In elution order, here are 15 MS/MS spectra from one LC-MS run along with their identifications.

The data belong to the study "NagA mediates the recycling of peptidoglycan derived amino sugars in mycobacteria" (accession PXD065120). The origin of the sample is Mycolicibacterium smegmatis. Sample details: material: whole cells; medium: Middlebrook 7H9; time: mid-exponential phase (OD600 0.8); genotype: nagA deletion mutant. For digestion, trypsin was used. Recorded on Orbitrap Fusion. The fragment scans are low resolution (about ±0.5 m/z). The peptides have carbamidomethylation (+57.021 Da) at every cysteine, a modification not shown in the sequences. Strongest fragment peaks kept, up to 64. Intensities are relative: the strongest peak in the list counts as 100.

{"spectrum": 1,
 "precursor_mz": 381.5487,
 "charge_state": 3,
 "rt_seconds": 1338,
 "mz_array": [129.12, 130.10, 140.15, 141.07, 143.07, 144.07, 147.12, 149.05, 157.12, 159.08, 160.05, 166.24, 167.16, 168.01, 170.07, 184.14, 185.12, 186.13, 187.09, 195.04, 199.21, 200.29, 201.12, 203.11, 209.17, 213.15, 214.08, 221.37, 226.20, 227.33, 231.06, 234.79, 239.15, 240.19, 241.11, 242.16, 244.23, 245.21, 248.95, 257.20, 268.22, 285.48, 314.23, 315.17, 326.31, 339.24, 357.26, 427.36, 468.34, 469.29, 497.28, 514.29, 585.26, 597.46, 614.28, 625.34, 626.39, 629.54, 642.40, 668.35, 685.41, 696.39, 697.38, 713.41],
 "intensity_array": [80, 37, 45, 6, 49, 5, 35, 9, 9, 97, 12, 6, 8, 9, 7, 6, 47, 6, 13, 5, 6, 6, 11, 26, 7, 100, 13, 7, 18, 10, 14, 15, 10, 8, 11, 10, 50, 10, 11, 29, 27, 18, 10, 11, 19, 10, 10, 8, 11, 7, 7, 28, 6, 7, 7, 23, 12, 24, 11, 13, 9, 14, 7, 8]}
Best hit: KRVEEAWPK, 99%
Error: -0.1 ppm | Protein match: glycogen phosphorylase (MSMEG_4915, A0R1Y2) | Species: Mycolicibacterium smegmatis
Fragment assignments: immonium W (159.08) | y1-18 (129.12) | y2 (244.23) | b2(2+) (143.07) | y1 (147.12) | b4(2+) or a2 (257.20) | b2-17 (268.22) | y2-18 (226.20) | b5 (642.40) | b6(2+) (357.26) | b6 (713.41)

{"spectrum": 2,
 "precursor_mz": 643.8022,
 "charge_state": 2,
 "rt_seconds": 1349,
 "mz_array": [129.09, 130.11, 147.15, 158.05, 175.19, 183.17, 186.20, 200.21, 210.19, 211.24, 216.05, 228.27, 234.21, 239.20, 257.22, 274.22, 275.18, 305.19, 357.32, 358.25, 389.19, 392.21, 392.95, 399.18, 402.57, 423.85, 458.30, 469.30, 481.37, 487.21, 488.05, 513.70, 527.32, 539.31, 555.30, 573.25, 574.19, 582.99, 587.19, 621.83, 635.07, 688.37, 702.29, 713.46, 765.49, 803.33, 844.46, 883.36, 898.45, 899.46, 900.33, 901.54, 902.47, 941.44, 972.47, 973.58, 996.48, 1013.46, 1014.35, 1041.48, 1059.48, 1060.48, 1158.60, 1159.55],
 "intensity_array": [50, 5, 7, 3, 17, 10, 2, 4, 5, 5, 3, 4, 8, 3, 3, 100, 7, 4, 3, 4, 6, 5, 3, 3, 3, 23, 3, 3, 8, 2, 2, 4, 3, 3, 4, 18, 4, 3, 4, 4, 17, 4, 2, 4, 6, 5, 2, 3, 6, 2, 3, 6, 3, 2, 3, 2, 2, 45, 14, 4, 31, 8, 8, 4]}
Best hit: LPDDARDDDVR, 99%
Error: -0.0 ppm | Protein match: Acyl-CoA dehydrogenase FadE36 (fadE36, I7FMQ8) | Species: Mycolicibacterium smegmatis
Fragment assignments: y2 (274.22) | b9 (1013.46) | y9-17 (1059.48) | y7(2+) (423.85) | precursor-18(2+) (635.07) | y1 (175.19) | b9 isotope (1014.35) | a2 (183.17) | y8(2+) (481.37) | y9-17 isotope (1060.48) | y3 (389.19) | b8 (898.45) | b7-18 (765.49) | b2 (211.24) | y1-17 (158.05) | y2-17 (257.22) | y4-17 (487.21) | b8 isotope (899.46) | b9-17 (996.48)

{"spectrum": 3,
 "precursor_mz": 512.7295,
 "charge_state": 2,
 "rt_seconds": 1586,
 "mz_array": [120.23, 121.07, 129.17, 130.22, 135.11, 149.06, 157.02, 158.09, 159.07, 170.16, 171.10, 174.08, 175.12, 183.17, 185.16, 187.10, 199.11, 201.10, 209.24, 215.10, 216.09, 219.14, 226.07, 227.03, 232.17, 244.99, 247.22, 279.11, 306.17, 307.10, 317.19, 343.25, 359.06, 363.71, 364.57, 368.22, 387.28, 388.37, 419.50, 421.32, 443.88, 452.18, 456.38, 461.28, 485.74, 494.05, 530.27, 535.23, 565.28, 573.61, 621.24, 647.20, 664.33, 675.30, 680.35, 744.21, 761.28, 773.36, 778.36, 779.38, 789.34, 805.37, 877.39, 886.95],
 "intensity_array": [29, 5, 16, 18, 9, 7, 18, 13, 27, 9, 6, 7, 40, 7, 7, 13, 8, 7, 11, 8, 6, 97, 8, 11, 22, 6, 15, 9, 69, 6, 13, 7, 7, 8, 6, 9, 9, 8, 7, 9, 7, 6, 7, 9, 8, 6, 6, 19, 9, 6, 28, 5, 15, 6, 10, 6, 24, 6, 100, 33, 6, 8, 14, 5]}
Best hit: FVNENDMR, 99%
Error: +0.1 ppm | Protein match: Nuclease (MSMEI_0363, I7G300) | Species: Mycolicibacterium smegmatis
Fragment assignments: y6 (778.36) | a2 (219.14) | y2 (306.17) | y1 (175.12) | y6 isotope (779.38) | y6-17 (761.28) | y4 (535.23) | y1-18 (157.02) | y5 (664.33) | b2 (247.22) | y7 (877.39) | y3 (421.32) | b3-18 (343.25) | y5-17 (647.20)

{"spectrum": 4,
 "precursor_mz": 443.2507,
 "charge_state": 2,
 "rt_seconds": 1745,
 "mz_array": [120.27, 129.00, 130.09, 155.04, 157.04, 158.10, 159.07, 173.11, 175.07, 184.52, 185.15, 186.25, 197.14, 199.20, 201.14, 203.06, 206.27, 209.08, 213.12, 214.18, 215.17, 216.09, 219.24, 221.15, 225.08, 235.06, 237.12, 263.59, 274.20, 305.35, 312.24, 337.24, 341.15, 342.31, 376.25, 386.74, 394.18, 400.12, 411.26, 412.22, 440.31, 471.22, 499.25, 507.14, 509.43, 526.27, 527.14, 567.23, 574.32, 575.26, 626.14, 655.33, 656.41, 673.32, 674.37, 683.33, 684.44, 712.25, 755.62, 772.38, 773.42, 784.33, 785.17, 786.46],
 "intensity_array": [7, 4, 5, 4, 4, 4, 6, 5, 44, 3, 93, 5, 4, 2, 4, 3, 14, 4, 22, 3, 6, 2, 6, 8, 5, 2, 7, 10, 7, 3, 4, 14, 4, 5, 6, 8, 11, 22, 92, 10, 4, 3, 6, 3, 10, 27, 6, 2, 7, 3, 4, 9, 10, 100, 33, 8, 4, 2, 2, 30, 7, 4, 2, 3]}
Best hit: IVFDHVR, 99%
Error: +0.0 ppm | Protein match: acyl-CoA oxidase (MSMEG_4474, A0R0Q9) | Species: Mycolicibacterium smegmatis
Fragment assignments: y5 (673.32) | a2 (185.15) | y3 (411.26) | y1 (175.07) | y5 isotope (674.37) | y6 (772.38) | y4 (526.27) | b2 (213.12) | y5(2+) (337.24) | y3-17 (394.18) | y3 isotope (412.22) | y4(2+) (263.59) | y5-18 (655.33) | a6 (683.33) | y6 isotope (773.42) | y2 (274.20) | y4 isotope (527.14) | y1-18 (157.04)

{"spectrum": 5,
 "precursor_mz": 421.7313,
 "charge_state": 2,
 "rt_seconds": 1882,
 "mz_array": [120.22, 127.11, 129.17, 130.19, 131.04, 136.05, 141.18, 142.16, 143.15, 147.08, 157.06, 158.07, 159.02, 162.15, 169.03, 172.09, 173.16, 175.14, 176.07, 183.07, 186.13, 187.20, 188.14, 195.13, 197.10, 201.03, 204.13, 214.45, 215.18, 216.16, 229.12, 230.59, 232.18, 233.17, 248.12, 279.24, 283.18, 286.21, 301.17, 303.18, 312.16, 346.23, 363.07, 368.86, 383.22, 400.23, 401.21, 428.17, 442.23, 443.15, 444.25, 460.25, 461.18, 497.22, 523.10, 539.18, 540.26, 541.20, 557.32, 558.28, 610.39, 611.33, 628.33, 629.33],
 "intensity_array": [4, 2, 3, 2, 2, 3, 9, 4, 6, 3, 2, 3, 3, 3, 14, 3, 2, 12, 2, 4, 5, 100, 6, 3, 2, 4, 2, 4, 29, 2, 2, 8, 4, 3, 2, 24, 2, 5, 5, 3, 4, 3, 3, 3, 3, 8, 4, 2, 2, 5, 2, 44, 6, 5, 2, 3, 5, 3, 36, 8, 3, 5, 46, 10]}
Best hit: TLAPPMGR, 99%
Error: +0.0 ppm | Protein match: Modulator of DNA gyrase (MSMEG_4464, A0R0P9) | Species: Mycolicibacterium smegmatis
Fragment assignments: a2 (187.20) | y6 (628.33) | y4 (460.25) | y5 (557.32) | b2 (215.18) | y5(2+) (279.24) | y1 (175.14) | y6 isotope (629.33) | y5 isotope (558.28) | y4 isotope (461.18) | y5-17 (540.26) | b3 (286.21) | y2 (232.18) | b4 (383.22) | y1-17 (158.07) | b2-18 (197.10)

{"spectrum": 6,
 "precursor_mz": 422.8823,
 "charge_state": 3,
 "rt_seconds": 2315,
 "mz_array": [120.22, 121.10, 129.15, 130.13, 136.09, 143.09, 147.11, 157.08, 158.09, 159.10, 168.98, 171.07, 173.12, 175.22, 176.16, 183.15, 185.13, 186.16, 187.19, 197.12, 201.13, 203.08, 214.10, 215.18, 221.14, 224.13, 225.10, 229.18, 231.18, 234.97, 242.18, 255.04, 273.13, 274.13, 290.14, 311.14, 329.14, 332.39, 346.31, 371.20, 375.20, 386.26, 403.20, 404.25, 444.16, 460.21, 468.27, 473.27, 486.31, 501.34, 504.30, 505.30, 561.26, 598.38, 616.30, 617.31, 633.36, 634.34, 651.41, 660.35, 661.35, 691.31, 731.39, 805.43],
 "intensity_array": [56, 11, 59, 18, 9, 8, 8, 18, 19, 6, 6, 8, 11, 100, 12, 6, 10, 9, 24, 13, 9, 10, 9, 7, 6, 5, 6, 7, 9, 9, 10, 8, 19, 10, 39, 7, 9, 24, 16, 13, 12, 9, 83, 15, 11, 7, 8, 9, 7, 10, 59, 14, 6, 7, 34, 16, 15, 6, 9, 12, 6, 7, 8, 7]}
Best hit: KLSDGDFTLDR, 99%
Error: -0.1 ppm | Protein match: Electron transfer flavoprotein subunit beta (etfB, I7G6A9) | Species: Mycolicibacterium smegmatis
Fragment assignments: y1 (175.22) | y3 (403.20) | y4 (504.30) | immonium F (120.22) | y2 (290.14) | b6 (616.30) | y2-17 (273.13) | y1-17 (158.09) | y1-18 (157.08) | b6 isotope (617.31) | y5-18 (633.36) | y3 isotope (404.25) | y4 isotope (505.30) | b4 (444.16) | b2 (242.18) | b5 (501.34) | y5 (651.41) | y3-17 (386.26) | b3 (329.14) | b6-18 (598.38) | y4-18 (486.31) | y7-18 (805.43) | b3-18 (311.14) | b2-17 (225.10) | b2-18 (224.13)

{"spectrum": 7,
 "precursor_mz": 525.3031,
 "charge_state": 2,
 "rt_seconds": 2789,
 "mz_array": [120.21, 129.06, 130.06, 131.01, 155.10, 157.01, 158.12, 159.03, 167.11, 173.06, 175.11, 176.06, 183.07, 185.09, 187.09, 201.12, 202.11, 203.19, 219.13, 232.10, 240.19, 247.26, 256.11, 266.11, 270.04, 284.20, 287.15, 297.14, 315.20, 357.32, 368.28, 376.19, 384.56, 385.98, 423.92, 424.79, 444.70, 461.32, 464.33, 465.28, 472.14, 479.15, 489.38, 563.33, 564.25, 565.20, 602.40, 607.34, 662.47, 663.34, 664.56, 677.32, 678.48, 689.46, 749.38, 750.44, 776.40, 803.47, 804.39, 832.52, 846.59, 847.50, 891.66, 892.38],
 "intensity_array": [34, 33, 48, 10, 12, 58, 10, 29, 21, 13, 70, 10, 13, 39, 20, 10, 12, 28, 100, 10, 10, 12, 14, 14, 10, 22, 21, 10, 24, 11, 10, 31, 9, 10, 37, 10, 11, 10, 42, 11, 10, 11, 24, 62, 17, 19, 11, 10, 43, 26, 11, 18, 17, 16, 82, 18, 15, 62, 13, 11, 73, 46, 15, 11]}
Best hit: FVNSLIASAK, 99%
Error: -0.0 ppm | Protein match: Arginine--tRNA ligase (argS, Q9X5M0) | Species: Mycolicibacterium smegmatis
Fragment assignments: a2 (219.13) | y8 (803.47) | y1-18 (129.06) | y4 (376.19) | y5 (489.38) | y3-18 (287.15) | y7 (689.46) | y8 isotope (804.39) | b2 (247.26) | b8 (832.52) | y6 (602.40) | y2-17 (201.12)

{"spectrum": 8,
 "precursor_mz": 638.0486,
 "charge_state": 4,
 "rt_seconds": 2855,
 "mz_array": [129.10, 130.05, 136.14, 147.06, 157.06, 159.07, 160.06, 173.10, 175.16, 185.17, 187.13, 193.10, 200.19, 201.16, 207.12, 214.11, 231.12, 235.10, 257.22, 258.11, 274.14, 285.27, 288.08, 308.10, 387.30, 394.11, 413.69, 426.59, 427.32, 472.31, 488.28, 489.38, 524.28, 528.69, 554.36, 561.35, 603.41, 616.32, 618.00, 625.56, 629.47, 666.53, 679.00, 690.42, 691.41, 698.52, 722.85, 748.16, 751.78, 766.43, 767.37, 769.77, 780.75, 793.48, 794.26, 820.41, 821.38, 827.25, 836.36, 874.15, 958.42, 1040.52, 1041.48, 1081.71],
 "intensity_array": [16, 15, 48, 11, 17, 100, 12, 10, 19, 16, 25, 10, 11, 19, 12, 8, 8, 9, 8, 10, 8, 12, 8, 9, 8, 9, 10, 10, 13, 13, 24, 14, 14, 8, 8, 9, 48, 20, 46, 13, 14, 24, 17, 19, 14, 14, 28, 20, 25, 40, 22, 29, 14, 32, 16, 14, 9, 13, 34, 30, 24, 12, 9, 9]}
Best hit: SVAETM(+15.99)GNYHPHGDASIYDTLVR, 99%
Error: +0.0 ppm | Protein match: DNA gyrase subunit A (gyrA, P48354) | Species: Mycolicibacterium smegmatis
Fragment assignments: a2 (159.07) | immonium Y (136.14) | y5 (603.41) | y6 (766.43) | y13(2+) (722.85) | b2 (187.13) | b5 or y4 (488.28) | y6 isotope (767.37) | b13-18(2+) (690.42) | y1 (175.16) | b3 (258.11) | y3 (387.30) | y2-17 (257.22) | y2 (274.14)

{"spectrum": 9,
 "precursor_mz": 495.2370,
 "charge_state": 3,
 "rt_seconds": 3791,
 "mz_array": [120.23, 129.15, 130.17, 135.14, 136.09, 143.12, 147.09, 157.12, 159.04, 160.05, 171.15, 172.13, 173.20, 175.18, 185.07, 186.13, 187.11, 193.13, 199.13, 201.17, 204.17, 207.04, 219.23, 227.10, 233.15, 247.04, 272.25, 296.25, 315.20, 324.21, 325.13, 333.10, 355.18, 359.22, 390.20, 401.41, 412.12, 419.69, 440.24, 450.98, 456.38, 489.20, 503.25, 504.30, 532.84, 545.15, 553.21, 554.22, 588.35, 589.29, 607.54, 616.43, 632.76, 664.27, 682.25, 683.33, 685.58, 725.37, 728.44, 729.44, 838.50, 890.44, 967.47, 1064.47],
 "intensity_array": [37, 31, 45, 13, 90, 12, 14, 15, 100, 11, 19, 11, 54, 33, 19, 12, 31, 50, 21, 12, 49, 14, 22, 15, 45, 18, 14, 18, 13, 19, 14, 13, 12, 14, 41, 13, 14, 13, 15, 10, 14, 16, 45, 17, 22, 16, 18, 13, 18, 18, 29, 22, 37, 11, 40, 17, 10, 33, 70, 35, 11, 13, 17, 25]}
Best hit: HWDNEWLIGEGK, 99%
Error: -0.0 ppm
Fragment assignments: immonium W (159.04) | y2 (204.17) | y5 (503.25) | y4 (390.20) | b5 (682.25) | y1-18 (129.15) | y2-17 (187.11) | y6 (616.43) | b2 (324.21) | b4 (553.21) | a2 (296.25) | y5 isotope (504.30) | b5 isotope (683.33) | precursor-18(3+) (489.20) | y1 (147.09) | y3 (333.10) | y3-18 (315.20) | b5-18 (664.27)

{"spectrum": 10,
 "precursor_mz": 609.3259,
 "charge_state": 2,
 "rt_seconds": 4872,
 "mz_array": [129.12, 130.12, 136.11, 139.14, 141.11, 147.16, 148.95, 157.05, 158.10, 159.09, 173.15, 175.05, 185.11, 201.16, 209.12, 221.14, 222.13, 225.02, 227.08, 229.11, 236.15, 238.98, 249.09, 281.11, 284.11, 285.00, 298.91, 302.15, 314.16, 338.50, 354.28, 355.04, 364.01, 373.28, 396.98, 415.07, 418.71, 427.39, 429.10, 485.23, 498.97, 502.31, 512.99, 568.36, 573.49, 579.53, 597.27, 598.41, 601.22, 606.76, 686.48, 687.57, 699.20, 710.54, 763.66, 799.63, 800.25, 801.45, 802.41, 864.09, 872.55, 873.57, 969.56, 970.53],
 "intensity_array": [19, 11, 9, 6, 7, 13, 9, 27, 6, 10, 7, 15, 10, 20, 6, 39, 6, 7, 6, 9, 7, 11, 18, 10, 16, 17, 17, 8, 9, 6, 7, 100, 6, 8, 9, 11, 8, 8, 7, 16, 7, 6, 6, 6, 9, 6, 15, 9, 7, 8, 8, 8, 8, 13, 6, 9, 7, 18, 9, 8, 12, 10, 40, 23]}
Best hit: M(+15.99)TPADLAELLK, 99%
Error: -0.1 ppm | Protein match: Arginine--tRNA ligase (argS, Q9X5M0) | Species: Mycolicibacterium smegmatis
Fragment assignments: y9 (969.56) | a2 (221.14) | y9 isotope (970.53) | y1-18 (129.12) | b2 (249.09) | y7 (801.45) | y9(2+) or y4-17 (485.23) | y1 (147.16) | y8 (872.55) | y7 isotope (802.41) | y5 (573.49) | y6 (686.48) | y3 (373.28) | y4 (502.31)

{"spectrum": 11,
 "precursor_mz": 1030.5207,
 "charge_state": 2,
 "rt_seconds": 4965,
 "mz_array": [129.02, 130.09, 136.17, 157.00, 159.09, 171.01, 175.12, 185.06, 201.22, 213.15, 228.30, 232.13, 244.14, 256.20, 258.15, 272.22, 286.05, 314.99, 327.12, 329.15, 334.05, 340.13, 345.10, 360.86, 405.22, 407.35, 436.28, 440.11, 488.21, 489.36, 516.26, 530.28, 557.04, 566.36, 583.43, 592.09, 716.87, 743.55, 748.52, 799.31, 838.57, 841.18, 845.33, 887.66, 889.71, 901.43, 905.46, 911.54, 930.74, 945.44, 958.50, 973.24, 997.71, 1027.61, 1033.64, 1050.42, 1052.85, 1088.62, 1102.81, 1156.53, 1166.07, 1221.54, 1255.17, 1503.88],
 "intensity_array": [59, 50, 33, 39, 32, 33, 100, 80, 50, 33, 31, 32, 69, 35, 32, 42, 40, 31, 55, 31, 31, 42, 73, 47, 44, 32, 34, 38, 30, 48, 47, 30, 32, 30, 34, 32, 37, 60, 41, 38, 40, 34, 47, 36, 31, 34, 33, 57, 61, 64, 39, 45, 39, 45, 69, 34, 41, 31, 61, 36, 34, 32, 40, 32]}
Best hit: GWTLVSGGGNVSAMGAVAQAAR, 90%
Error: -0.0 ppm | Protein match: Cytokinin riboside 5'-monophosphate phosphoribohydrolase (MSMEG_5087, A0R2E9) | Species: Mycolicibacterium smegmatis
Fragment assignments: y1 (175.12) | b3 (345.10) | b2 (244.14) | y10 (945.44) | y8 (743.55) | b3-18 (327.12) | y5 (516.26) | y17 (1503.88) | immonium W (159.09) | y12(2+) (566.36)

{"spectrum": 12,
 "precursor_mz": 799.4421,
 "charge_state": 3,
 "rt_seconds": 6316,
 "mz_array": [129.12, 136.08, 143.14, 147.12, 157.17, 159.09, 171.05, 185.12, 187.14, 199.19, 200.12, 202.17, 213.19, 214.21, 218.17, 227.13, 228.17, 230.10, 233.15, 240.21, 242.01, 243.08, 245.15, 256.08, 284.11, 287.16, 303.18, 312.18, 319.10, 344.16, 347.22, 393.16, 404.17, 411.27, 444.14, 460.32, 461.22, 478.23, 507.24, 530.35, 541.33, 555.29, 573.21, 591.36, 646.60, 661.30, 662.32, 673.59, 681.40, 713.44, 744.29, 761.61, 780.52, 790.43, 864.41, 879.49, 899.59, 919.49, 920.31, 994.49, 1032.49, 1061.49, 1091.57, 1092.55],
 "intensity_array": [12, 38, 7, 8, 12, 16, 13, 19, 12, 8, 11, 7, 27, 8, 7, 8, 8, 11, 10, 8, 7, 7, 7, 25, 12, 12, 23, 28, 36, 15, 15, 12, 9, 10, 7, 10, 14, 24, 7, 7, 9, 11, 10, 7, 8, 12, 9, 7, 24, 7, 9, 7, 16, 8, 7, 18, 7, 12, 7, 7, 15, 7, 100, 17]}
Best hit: KIIDHQGLGFLLADMAAAVVSAR, 90%
Error: -0.0 ppm | Protein match: Acyl-CoA dehydrogenase (MSMEG_0108, A0QNN6) | Species: Mycolicibacterium smegmatis
Fragment assignments: b10-18 (1091.57) | b10-18 isotope (1092.55) | b20(2+) (1032.49) | y1-18 (157.17) | b10(2+) (555.29) | y8 (744.29) | y7 (673.59) | b2 (242.01) | b14(2+) (761.61) | y11 (1061.49)

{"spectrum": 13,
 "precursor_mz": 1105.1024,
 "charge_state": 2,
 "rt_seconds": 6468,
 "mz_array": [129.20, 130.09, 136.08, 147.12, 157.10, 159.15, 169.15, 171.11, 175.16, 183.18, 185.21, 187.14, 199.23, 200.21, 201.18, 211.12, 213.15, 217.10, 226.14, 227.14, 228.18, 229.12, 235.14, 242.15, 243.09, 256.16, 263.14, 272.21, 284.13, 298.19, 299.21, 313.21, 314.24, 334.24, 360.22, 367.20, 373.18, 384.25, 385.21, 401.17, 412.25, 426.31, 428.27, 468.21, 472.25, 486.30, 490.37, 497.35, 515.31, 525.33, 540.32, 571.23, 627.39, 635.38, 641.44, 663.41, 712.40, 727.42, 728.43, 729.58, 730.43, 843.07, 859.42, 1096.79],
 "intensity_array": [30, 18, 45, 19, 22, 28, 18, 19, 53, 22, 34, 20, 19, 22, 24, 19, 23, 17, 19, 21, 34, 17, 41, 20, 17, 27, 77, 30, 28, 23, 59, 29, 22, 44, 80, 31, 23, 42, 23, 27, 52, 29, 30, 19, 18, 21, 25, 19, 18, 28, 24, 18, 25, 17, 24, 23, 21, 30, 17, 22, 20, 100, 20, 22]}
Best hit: GVAALLPEAIEAFAEGLERPR, 99%
Error: -0.0 ppm
Fragment assignments: y15(2+) (843.07) | b4 (299.21) | y1 (175.16) | b5 (412.25) | a5 (384.25) | b3 (228.18) | y2 (272.21) | y3 (428.27) | a2 (129.20) | y6 (727.42) | b6 (525.33) | y4-17 (540.32) | b2 (157.10) | a3 (200.21) | a6 (497.35) | y6 isotope (728.43)

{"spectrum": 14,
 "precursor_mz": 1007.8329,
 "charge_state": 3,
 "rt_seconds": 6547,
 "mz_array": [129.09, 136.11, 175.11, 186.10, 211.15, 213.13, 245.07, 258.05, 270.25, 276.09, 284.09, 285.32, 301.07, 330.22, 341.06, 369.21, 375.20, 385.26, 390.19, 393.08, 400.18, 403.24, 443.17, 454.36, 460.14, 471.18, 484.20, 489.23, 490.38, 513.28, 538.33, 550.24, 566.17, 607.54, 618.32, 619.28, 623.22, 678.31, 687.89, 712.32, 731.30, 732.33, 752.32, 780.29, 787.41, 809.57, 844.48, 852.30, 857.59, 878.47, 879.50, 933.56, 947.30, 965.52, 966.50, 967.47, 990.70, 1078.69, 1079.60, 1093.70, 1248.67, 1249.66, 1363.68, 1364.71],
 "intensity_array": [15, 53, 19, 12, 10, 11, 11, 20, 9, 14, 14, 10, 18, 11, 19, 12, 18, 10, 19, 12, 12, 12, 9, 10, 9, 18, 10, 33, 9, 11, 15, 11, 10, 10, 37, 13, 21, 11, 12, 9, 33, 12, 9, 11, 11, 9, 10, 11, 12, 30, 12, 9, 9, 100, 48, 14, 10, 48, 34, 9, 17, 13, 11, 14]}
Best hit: EAGYYGAGTVEYLVGQDGLISFLEVNTR, 90%
Error: +0.0 ppm | Protein match: Biotin-dependent acyl-coenzyme A carboxylase alpha3 subunit (accA3, I7G6G9) | Species: Mycolicibacterium smegmatis
Fragment assignments: y8 (965.52) | immonium Y (136.11) | y8 isotope (966.50) | y9 (1078.69) | y5 (618.32) | y9 isotope (1079.60) | y4 (489.23) | y6 (731.30) | y7 (878.47) | b6-18 (623.22) | b3 (258.05) | y1 (175.11) | y3 (390.19) | y11 (1248.67) | b26-18(2+) (1364.71) | y2 (276.09) | y5 isotope (619.28) | y11 isotope (1249.66) | y6 isotope (732.33) | y7 isotope (879.50) | b4-18 (403.24) | y12 (1363.68) | b9-18 (852.30) | b5-18 (566.17) | b7 (712.32) | y4 isotope (490.38)

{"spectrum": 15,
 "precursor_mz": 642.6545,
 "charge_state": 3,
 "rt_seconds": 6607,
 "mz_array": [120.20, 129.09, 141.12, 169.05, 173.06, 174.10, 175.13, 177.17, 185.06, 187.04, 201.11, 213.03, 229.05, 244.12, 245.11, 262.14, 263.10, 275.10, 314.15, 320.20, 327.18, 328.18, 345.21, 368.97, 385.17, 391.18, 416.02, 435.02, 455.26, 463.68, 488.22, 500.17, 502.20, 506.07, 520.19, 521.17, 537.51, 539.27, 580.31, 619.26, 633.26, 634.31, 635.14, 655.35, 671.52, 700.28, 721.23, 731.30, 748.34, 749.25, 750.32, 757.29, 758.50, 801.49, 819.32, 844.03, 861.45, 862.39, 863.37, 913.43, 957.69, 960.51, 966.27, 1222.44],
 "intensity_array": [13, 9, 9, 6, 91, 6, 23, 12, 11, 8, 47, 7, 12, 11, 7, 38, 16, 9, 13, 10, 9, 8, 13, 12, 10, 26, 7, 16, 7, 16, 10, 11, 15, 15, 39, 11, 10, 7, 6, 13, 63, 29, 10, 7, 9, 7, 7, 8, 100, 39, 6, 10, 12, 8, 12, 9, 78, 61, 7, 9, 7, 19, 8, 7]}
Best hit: SILADGFDFVLDLEESR, 99%
Error: -0.1 ppm | Protein match: L-lysine-epsilon aminotransferase (lat, I7FH82) | Species: Mycolicibacterium smegmatis
Fragment assignments: y6 (748.34) | a2 (173.06) | y7 (861.45) | y5 (633.26) | b2 (201.11) | y4 (520.19) | y6 isotope (749.25) | y2 (262.14) | y5 isotope (634.31) | y3 (391.18) | y1 (175.13) | y8 (960.51) | y4-18 (502.20) | immonium F (120.20) | b3 (314.15) | b8 (819.32) | y4 isotope (521.17) | b5 (500.17) | y2-18 (244.12) | b4 (385.17) | y6-17 (731.30) | b6-18 (539.27) | y10 (1222.44)